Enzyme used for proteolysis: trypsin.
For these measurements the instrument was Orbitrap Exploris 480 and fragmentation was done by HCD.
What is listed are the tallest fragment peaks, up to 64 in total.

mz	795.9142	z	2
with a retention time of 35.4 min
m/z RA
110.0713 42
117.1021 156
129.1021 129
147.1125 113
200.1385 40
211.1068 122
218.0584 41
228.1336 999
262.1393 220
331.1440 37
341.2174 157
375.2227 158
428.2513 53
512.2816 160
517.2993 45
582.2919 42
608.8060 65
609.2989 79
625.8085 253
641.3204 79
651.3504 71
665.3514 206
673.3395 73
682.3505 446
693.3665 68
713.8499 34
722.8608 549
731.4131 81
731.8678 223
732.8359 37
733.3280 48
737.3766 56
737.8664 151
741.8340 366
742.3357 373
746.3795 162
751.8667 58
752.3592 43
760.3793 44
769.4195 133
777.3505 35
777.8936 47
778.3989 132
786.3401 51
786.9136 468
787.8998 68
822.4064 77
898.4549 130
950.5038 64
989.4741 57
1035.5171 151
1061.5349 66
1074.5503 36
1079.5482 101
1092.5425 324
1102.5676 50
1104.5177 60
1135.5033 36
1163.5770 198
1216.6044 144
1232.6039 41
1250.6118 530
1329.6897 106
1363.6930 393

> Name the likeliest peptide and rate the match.
VQISAGHEKEHLDK - secure

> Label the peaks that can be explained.
| m/z | ion |
|---|---|
| 110.0713 | imm(H) |
| 129.1021 | y1-H2O+ |
| 147.1125 | y1+ |
| 200.1385 | a2+ |
| 211.1068 | b2-NH3+ |
| 228.1336 | b2+ |
| 262.1393 | y2+ |
| 341.2174 | b3+ |
| 375.2227 | y3+ |
| 428.2513 | b4+ |
| 512.2816 | y4+ |
| 582.2919 | y10++ |
| 608.8060 | b11++ |
| 625.8085 | y11++ |
| 641.3204 | y5+ |
| 665.3514 | b12++ |
| 673.3395 | y12-H2O++ |
| 682.3505 | y12++ |
| 693.3665 | b7+ |
| 713.8499 | b13-H2O++ |
| 722.8608 | b13++ |
| 737.3766 | y13-H2O++ |
| 737.8664 | y13-NH3++ |
| 746.3795 | y13++ |
| 769.4195 | y6+ |
| 786.9136 | prec-H2O++ |
| 822.4064 | b8+ |
| 898.4549 | y7+ |
| 950.5038 | b9+ |
| 1035.5171 | y8+ |
| 1061.5349 | b10-H2O+ |
| 1079.5482 | b10+ |
| 1092.5425 | y9+ |
| 1163.5770 | y10+ |
| 1216.6044 | b11+ |
| 1232.6039 | y11-H2O+ |
| 1250.6118 | y11+ |
| 1329.6897 | b12+ |
| 1363.6930 | y12+ |

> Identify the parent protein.
2-amino-3-ketobutyrate coenzyme A ligase (kbl, A0A6N2VYE3, Bacteroides intestinalis), residues 366 to 379.

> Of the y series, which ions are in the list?
y1, y2, y3, y4, y5, y6, y7, y8, y9, y10, y11, y12 and y13.

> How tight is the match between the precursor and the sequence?
The calculated m/z equals 795.9154; accordingly, the error equals -1.5 ppm.